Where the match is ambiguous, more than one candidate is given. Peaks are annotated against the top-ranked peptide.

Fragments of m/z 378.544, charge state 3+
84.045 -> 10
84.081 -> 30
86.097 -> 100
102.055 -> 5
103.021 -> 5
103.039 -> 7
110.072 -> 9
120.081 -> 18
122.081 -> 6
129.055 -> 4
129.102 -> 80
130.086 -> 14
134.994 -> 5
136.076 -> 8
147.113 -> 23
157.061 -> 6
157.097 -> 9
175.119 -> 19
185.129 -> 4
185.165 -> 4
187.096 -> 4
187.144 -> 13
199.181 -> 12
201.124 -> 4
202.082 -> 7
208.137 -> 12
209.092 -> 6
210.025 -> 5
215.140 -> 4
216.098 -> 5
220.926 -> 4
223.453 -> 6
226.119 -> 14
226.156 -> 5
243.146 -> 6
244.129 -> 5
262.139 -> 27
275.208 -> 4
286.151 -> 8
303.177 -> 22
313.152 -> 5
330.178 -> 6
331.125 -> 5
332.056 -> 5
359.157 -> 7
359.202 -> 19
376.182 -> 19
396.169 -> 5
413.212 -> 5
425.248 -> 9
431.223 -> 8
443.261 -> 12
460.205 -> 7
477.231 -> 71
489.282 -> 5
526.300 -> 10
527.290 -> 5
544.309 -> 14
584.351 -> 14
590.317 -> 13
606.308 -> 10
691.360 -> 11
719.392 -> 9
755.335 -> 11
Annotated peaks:
ion	m/z
y1 +K	147.11
y2 +D	262.14
y3 +N	376.18
y4 +T	477.23
y5 +I	590.32
y6 +T	691.36
b2 +SN	202.08
b3 +K	330.18
b4 +I	443.26
b5 +T	544.31
y1-H2O	129.10
y1-NH3	130.09
y2-H2O	244.13
y3-NH3	359.16
y4-NH3	460.21
b3-NH3	313.15
b4-H2O	425.25
b5-H2O	526.30
internal IT-CO	187.14
internal IT	215.14
internal TN	216.10
internal NK	243.15
internal TND	331.13
immonium K-NH3	84.08
immonium L/I	86.10
Call: SNKITITNDK (prob. 99%)
Modified residues: none
Molecular formula: C47H84N14O18
Backbone bonds with an ion: 8 of 9
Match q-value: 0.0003
Observed mass: 1132.610 Da

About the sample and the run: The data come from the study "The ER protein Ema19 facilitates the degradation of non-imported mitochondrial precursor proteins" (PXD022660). The study's record names Chlamydomonas reinhardtii and Saccharomyces cerevisiae. Conditions of this sample: material: cell lysate; medium: full medium with 2% glucose; extract: GFP-Trap co-immunoprecipitation, on-bead tryptic digest. Peptides were generated by digestion with trypsin. Spectra from Q Exactive HF. The peak lists were processed by MaxQuant, which moves fragments of known charge to their 1+ m/z.